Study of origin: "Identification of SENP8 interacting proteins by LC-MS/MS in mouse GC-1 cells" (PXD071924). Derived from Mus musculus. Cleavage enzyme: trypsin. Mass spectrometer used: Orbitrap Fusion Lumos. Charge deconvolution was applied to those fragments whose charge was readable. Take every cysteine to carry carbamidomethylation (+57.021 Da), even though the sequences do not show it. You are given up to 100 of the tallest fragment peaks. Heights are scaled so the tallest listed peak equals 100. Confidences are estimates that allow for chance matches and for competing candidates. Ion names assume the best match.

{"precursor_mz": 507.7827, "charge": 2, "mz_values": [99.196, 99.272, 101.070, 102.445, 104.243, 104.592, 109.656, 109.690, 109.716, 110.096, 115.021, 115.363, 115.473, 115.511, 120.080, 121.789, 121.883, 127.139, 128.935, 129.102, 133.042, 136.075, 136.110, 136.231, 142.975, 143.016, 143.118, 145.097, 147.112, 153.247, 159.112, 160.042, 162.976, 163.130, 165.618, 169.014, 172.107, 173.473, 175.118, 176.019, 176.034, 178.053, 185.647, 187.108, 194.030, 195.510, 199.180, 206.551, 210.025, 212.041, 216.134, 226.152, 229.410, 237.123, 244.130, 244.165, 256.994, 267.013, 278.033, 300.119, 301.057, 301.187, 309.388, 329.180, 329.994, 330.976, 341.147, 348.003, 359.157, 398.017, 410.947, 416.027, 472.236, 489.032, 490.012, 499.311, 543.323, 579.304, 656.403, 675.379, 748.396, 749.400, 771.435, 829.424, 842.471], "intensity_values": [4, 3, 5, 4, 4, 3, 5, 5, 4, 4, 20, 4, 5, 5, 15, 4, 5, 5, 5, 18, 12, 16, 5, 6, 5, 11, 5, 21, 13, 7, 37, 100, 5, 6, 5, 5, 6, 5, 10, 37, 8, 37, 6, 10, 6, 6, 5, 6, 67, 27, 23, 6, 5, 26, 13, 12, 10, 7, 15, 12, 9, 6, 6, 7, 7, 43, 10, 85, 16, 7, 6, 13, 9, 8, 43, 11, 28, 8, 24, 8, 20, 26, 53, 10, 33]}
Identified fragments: y1-H2O = 129.102, y1 = 147.112, a2 = 216.134, b2 = 244.130, y2 = 244.165, b3-H2O = 341.147, b3 = 359.157, y7 = 656.403, y8 = 771.435
Putative IDs:
* KDDAKAAAPK, probability 80%
Precursor neutral mass: 1013.551 Da